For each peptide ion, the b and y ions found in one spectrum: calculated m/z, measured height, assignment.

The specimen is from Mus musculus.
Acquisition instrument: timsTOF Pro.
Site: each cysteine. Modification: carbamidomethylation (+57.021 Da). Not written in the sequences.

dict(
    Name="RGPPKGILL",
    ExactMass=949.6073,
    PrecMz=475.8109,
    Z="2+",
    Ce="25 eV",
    ms2={408.24: (268, "b4"), 415.29: (244, "y4"), 536.33: (408, "b5"), 543.39: (390, "y5"), 593.35: (840, "b6"), 706.44: (999, "b7"), 737.49: (402, "y7"), 794.51: (347, "y8"), 819.52: (384, "b8")}
)

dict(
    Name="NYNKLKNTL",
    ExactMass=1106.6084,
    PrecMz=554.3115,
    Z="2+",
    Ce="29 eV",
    ms2={347.19: (285, "y3"), 392.16: (230, "b3"), 475.29: (527, "y4"), 520.25: (291, "b4"), 588.37: (406, "y5"), 633.34: (329, "b5"), 716.47: (521, "y6"), 761.43: (258, "b6"), 830.51: (999, "y7"), 875.47: (165, "b7"), 976.52: (252, "b8"), 993.57: (252, "y8")}
)

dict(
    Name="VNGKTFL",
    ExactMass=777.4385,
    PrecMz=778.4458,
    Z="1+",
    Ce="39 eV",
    ms2={399.24: (753, "b4"), 500.28: (999, "b5"), 508.31: (588, "y4"), 565.33: (712, "y5"), 647.35: (725, "b6"), 679.38: (684, "y6")}
)

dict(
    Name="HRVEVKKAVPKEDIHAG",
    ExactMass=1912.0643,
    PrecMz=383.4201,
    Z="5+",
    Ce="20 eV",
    ms2={375.22: (738, "b6^2+"), 397.22: (485, "y4"), 433.72: (604, "y8^2+"), 439.27: (350, "b7^2+"), 474.79: (790, "b8^2+"), 483.26: (186, "y9^2+"), 512.25: (209, "y5"), 518.77: (306, "y10^2+"), 522.28: (552, "b4"), 524.32: (418, "b9^2+"), 572.85: (589, "b10^2+"), 582.82: (529, "y11^2+"), 621.35: (641, "b5"), 641.29: (999, "y6"), 749.44: (574, "b6"), 758.93: (492, "b13^2+"), 769.38: (522, "y7"), 866.44: (790, "y8"), 877.54: (216, "b7"), 1047.64: (157, "b9")}
)

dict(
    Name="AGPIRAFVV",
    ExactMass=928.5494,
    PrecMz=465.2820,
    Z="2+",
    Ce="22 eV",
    ms2={339.20: (98, "b4"), 364.22: (112, "y3"), 495.30: (318, "b5"), 566.34: (204, "b6"), 591.36: (139, "y5"), 704.45: (157, "y6"), 713.41: (999, "b7"), 801.50: (292, "y7"), 812.48: (742, "b8"), 858.52: (159, "y8")}
)

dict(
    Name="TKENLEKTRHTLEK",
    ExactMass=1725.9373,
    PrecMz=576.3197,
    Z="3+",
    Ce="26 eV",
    ms2={359.19: (999, "b3"), 473.24: (265, "b4"), 506.80: (744, "y8^2+"), 571.32: (540, "y9^2+"), 619.34: (754, "b10^2+"), 627.35: (530, "y5"), 627.86: (540, "y10^2+"), 684.88: (510, "y11^2+"), 715.36: (714, "b6"), 726.40: (734, "b12^2+"), 749.40: (836, "y12^2+"), 790.92: (826, "b13^2+")}
)